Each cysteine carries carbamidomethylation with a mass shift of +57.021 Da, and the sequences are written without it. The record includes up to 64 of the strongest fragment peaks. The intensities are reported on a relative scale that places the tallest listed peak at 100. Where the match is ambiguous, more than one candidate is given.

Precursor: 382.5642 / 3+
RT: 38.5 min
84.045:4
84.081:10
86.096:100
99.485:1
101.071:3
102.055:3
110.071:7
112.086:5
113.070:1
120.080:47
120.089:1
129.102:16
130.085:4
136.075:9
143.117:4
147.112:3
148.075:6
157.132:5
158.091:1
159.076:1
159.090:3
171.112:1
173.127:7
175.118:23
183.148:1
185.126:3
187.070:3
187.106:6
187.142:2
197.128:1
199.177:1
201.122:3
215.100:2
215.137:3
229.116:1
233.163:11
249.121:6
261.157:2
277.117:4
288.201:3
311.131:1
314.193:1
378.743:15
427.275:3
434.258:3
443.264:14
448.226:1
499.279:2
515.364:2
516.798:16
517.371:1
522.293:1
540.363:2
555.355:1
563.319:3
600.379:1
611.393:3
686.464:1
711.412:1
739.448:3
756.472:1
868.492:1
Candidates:
#1 IFEGAALLRR	high, 90%
PTMs: none | Formula: C52H88N16O13 | Monoisotopic mass: 1144.6717 Da | Explained intensity: 71% | From protein: Small ribosomal subunit protein uS4 N-terminal domain-containing protein (PTTT1_LOCUS29513, A0A8J9X856) | Measured neutral mass: 1144.671 Da | Residues the ladder does not order: G4-R9
Identified fragments:
84.045:4 (immonium E-H2O)
84.081:10 (unknown)
86.096:100 (immonium L/I)
99.485:1 (unknown)
101.071:3 (unknown)
102.055:3 (immonium E)
110.071:7 (unknown)
112.086:5 (immonium R-NH3)
113.070:1 (unknown)
120.080:47 (immonium F)
120.089:1 (unknown)
129.102:16 (unknown)
130.085:4 (unknown)
136.075:9 (unknown)
143.117:4 (unknown)
147.112:3 (unknown)
148.075:6 (unknown)
157.132:5 (int(AL-CO))
158.091:1 (y1-NH3)
159.076:1 (int(EG-CO))
159.090:3 (unknown)
171.112:1 (unknown)
173.127:7 (unknown)
175.118:23 (y1)
183.148:1 (unknown)
185.126:3 (int(AL))
187.070:3 (int(EG))
187.106:6 (unknown)
187.142:2 (unknown)
197.128:1 (unknown)
199.177:1 (unknown)
201.122:3 (unknown)
215.100:2 (unknown)
215.137:3 (unknown)
229.116:1 (unknown)
233.163:11 (a2)
249.121:6 (int(FE-CO))
261.157:2 (b2)
277.117:4 (int(FE))
288.201:3 (unknown)
311.131:1 (unknown)
314.193:1 (y2-NH3)
378.743:15 (y7²⁺)
427.275:3 (y3-NH3)
434.258:3 (y8-H2O²⁺)
443.264:14 (y8²⁺)
448.226:1 (unknown)
499.279:2 (unknown)
515.364:2 (unknown)
516.798:16 (y9²⁺)
517.371:1 (unknown)
522.293:1 (unknown)
540.363:2 (y4-NH3)
555.355:1 (unknown)
563.319:3 (unknown)
600.379:1 (unknown)
611.393:3 (y5-NH3)
686.464:1 (unknown)
711.412:1 (unknown)
739.448:3 (y7-NH3)
756.472:1 (y7)
868.492:1 (y8-NH3)

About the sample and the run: Sample source (organism): Phaeodactylum tricornutum. Sample conditions: material: cells. Digestion enzyme: trypsin. Note that the instrument was Q Exactive Plus.